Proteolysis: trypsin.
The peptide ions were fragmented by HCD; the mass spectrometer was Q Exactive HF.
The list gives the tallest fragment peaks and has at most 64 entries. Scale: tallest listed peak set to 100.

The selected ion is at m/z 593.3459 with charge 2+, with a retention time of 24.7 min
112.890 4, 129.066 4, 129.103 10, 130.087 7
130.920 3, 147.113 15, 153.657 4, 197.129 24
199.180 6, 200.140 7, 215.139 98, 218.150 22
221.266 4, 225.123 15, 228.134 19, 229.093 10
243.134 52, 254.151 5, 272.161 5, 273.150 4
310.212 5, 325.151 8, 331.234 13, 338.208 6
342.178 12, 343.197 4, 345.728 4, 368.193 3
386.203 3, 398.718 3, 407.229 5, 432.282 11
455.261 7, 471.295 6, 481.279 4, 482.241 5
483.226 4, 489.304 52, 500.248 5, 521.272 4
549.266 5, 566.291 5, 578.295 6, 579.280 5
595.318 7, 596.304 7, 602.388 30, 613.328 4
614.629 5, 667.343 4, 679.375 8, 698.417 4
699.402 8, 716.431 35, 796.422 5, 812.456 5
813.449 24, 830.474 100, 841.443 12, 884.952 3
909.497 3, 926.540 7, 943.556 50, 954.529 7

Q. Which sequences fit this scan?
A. ELINNLGTIAK [99%]

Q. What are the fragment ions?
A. y8 = 830.47, a2 = 215.14, b2 = 243.13, y5 = 489.30, y9 = 943.56, y7 = 716.43, y6 = 602.39, y8-NH3 = 813.45, y2 = 218.15, int. IN = 228.13, y1 = 147.11, b2-H2O = 225.12, y3 = 331.23, int. INN = 342.18, y4 = 432.28, int. NN = 229.09, y1-H2O = 129.10, y7-NH3 = 699.40, b6-H2O = 679.38, y2-H2O = 200.14, y1-NH3 = 130.09, int. LINN = 455.26, y9-NH3 = 926.54, b3-H2O = 338.21, y5-H2O = 471.30, b5-H2O = 566.29, y8-NH3^2 = 407.23, int. LGT-H2O = 254.15, y8-H2O = 812.46, int. LGT = 272.16, int. GTIA = 343.20, y7-H2O = 698.42, int. NLGT = 386.20

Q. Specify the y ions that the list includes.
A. y1, y2, y3, y4, y5, y6, y7, y8 and y9.

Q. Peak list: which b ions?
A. b2.

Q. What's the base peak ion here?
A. That peak, m/z 830.474, is y8: the last 8 residues (NNLGTIAK), charge 1+.

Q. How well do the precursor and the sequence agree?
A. Calculation gives m/z 593.3455, hence an error of +0.6 ppm.